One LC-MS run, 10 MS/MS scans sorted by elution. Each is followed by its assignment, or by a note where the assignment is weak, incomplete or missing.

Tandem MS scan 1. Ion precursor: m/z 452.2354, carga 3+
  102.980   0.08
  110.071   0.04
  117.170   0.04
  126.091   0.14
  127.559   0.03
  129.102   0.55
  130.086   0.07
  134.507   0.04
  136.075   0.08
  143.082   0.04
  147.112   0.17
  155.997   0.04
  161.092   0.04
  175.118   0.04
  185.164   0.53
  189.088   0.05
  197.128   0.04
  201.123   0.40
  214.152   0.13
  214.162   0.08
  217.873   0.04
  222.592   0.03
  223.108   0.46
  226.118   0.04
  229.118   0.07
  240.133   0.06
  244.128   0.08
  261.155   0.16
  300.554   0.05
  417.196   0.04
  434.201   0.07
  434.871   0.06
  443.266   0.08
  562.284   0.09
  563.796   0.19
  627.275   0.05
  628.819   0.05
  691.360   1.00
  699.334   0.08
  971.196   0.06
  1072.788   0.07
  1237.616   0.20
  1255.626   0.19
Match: VEK(+42.01)EKHATENK
Match probability: 0.55
Also possible: VEKEK(+42.01)HATENK [0.45]
The doubt is over which residue is modified.
Fragment annotation for the first candidate:
147.112: y1
261.155: y2
562.284: y5
699.334: y6
563.796: y9++
1255.626: y10
229.118: b2
129.102: y1-H2O
130.086: y1-NH3
244.128: y2-NH3
1237.616: y10-H2O
201.123: a2
110.071: H immonium
126.091: K(ac)-NH3 immonium

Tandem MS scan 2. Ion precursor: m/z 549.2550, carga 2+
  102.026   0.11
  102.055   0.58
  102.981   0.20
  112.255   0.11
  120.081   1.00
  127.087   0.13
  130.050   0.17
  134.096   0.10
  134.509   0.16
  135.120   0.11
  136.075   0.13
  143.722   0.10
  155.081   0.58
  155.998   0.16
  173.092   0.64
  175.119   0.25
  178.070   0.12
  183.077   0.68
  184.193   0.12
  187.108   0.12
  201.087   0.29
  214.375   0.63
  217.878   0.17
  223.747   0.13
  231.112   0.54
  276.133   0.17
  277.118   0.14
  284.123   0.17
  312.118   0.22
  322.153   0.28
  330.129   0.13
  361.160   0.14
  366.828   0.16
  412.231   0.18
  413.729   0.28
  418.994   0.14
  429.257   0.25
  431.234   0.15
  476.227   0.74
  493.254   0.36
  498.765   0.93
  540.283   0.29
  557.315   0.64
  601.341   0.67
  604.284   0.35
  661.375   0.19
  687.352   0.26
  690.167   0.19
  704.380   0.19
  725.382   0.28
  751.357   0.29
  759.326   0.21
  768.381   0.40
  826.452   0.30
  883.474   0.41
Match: no peptide assigned

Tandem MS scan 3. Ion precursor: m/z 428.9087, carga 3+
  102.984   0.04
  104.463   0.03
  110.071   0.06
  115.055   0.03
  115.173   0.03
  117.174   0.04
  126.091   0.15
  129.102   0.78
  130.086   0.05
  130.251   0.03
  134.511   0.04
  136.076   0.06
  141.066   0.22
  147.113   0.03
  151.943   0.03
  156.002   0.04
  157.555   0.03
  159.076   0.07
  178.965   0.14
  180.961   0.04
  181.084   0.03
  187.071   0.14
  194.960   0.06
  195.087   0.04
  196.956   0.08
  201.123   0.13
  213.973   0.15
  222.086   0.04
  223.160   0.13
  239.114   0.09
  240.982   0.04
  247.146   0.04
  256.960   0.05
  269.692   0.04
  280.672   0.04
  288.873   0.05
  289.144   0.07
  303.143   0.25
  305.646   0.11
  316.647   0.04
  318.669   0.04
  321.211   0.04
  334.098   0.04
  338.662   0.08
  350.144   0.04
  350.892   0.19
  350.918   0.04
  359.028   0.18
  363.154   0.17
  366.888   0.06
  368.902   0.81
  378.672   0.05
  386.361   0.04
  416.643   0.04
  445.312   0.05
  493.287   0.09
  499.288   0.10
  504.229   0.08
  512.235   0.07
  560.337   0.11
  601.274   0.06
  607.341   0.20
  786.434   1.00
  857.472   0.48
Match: ADIKAPEDK(+42.01)KK
Match probability: 0.55
Also possible: ADIKAPEDKK(+42.01)K [0.40]
The doubt is over which residue is modified.
Source protein: ATP synthase F(1) complex subunit gamma, mitochondrial (Atp5f1c, Q91VR2)
Fragment annotation for the first candidate:
147.113: y1
445.312: y3
223.160: y3++
560.337: y4
280.672: y4++
786.434: y6
857.472: y7
493.287: y8++
366.888: y9+++
607.341: y10++
187.071: b2
499.288: b5
129.102: y1-H2O
130.086: y1-NH3
159.076: a2
512.235: internal-PEDK(+42.01)
126.091: K(ac)-NH3 immonium

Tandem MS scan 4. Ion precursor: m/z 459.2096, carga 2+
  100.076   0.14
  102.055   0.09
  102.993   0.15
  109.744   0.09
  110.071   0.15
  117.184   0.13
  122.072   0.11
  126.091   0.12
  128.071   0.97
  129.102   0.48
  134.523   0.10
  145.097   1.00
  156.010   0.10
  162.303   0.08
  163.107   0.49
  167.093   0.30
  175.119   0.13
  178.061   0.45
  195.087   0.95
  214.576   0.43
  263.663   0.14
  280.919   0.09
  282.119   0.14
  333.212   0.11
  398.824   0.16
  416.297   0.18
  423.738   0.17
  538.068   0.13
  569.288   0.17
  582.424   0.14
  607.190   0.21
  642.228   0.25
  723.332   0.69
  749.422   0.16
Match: GHSGM(+15.99)DGLK
Match probability: 0.30
Also possible: none close
Fragment annotation:
723.332: y7
195.087: b2
282.119: b3
129.102: y1-H2O
167.093: a2
110.071: H immonium

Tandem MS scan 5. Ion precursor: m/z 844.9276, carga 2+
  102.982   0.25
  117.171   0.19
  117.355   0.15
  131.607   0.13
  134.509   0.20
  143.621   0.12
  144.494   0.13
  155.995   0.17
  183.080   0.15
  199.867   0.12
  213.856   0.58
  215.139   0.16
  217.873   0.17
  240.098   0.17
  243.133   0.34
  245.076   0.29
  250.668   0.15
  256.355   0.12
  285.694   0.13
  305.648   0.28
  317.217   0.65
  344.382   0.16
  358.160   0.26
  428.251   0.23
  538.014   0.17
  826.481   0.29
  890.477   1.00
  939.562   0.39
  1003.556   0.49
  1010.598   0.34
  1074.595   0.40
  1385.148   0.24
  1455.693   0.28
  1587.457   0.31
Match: IEDEQALGM(+15.99)QLQK(+42.01)K
Match probability: 0.70
Also possible: IEDEQALGM(+15.99)QLQKK(+42.01) [0.20]
The doubt is over which residue is modified.
Fragment annotation for the first candidate:
317.217: y2
890.477: y7
1003.556: y8
1074.595: y9
243.133: b2
358.160: b3
428.251: y3-NH3
826.481: y7-CH4SO
939.562: y8-CH4SO
1010.598: y9-CH4SO
215.139: a2

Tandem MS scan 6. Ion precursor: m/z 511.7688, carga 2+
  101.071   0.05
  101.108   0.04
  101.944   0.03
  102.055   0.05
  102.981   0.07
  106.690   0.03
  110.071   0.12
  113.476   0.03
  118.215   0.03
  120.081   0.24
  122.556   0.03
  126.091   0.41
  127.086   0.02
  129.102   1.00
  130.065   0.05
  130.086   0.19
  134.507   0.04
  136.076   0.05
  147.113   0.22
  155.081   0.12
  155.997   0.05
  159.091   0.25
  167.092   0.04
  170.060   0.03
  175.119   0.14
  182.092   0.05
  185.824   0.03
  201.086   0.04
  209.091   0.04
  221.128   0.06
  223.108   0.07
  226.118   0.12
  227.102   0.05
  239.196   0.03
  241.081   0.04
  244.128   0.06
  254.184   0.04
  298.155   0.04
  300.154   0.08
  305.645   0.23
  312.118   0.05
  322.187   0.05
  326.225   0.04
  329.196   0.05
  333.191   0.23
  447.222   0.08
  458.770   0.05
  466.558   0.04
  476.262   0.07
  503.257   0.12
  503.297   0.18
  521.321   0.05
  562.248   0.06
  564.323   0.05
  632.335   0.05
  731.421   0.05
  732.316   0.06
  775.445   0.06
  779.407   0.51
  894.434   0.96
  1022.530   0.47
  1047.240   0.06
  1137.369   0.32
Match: KDFEK(+42.01)WK
Match probability: 0.99
Also possible: none close
Modifications: acetylation on K5
Calculated monoisotopic mass: 1021.5233 Da
Source protein: Nebulin (Neb, A0A571BF58)
Fragment annotation:
147.113: y1
333.191: y2
503.297: y3
632.335: y4
779.407: y5
894.434: y6
244.128: b2
129.102: y1-H2O
130.086: y1-NH3
226.118: b2-H2O
227.102: b2-NH3
101.108: a1
503.257: precursor-NH3++
1022.530: precursor
300.154: internal-EK(+42.01)
447.222: internal-FEK(+42.01)
562.248: internal-DFEK(+42.01)
102.055: E immonium
120.081: F immonium
126.091: K(ac)-NH3 immonium
159.091: W immonium

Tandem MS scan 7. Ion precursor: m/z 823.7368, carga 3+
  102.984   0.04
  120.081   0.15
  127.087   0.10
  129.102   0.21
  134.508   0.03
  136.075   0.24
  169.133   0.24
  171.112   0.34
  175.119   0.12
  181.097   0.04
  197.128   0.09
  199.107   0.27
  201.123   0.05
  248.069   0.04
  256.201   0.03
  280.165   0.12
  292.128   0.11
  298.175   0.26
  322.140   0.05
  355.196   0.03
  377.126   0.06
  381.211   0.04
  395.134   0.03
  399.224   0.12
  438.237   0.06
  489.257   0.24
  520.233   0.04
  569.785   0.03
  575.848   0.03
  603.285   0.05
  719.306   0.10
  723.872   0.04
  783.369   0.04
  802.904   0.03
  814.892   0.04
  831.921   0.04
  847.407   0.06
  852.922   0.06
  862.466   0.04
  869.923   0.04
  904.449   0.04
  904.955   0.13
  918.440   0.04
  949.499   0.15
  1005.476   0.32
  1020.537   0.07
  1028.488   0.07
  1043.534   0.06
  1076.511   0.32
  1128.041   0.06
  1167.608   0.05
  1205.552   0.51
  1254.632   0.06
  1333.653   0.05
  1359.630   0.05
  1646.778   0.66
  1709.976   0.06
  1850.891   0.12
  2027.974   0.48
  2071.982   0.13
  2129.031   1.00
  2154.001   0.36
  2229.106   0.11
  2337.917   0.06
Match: not identified

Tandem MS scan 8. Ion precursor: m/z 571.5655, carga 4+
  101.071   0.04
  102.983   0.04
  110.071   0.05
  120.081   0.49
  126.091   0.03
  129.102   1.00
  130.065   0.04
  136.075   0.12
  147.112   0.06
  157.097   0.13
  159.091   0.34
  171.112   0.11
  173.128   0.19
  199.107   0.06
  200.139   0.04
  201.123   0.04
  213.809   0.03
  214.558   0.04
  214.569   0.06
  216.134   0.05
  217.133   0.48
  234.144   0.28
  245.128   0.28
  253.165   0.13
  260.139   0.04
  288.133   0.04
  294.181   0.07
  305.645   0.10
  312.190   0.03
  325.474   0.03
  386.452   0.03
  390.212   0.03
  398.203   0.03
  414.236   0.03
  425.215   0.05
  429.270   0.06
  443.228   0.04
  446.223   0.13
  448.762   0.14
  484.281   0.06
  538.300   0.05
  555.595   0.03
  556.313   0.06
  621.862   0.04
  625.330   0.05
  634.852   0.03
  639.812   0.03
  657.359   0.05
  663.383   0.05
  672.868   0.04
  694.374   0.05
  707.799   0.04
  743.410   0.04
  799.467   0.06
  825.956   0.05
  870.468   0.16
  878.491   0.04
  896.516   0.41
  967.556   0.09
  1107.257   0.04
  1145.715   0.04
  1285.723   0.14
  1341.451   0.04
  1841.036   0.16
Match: (+42.01)-GVPFPTLTWFKAPPKKPDSK
Match probability: 0.90
Also possible: none close
Modifications: acetylation on the N-terminus
Calculated monoisotopic mass: 2282.2463 Da
Source protein: Titin (Ttn, A2ASS6)
Fragment annotation:
147.112: y1
234.144: y2
446.223: y4
799.467: y7
896.516: y8
448.762: y8++
967.556: y9
484.281: y9++
621.862: y11++
1841.036: y16
199.107: b2
443.228: b4
694.374: b12++
129.102: y1-H2O
216.134: y2-H2O
556.313: y5-H2O
425.215: b4-H2O
171.112: a2
294.181: internal-PTL-H2O
312.190: internal-PTL
657.359: internal-PFPTLT
663.383: internal-PPKKPD
120.081: F immonium
159.091: W immonium

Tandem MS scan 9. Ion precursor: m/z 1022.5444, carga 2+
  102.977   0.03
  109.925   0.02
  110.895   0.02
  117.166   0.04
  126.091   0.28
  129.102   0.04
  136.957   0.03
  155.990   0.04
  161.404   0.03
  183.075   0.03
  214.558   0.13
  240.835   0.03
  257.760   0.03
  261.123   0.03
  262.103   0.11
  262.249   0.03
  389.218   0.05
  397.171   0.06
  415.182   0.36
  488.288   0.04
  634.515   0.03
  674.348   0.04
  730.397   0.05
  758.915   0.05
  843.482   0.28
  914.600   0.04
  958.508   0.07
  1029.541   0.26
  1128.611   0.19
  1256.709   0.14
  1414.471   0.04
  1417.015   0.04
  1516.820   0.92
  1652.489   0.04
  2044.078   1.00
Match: (+42.01)-SDK(+42.01)LPYKVADIGLAAWGR
Match probability: 0.90
Also possible: none close
Modifications: acetylation on the N-terminus and acetylation on K3
Calculated monoisotopic mass: 2043.0789 Da
Fragment annotation:
730.397: y7
843.482: y8
958.508: y9
1029.541: y10
1128.611: y11
1256.709: y12
1516.820: y14
758.915: y14++
415.182: b3
397.171: b3-H2O
2044.078: precursor
261.123: internal-PY
389.218: internal-PYK
488.288: internal-PYKV
674.348: internal-PYKVAD
126.091: K(ac)-NH3 immonium

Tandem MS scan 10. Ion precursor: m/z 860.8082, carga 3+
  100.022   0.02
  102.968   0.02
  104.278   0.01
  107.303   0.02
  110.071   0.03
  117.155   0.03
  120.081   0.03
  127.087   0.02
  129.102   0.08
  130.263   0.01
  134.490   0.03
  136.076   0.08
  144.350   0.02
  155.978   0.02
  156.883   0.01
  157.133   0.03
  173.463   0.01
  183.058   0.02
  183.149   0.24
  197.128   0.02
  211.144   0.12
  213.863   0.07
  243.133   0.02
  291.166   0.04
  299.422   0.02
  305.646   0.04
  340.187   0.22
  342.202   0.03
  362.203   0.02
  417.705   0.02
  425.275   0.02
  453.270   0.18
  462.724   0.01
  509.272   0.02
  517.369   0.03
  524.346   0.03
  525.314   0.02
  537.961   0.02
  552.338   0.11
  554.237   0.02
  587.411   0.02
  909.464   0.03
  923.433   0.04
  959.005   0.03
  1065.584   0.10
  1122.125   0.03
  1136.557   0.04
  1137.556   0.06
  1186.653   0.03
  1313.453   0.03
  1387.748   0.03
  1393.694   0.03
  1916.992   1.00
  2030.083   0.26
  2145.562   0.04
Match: none found

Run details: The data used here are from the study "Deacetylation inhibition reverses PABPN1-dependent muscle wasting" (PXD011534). Biological source: Mus musculus. Sample conditions: genotype: PABPN1 knockdown (shRNA); extract: acetyl-lysine peptide enrichment. Digestion enzyme: trypsin. The instrument was Q Exactive.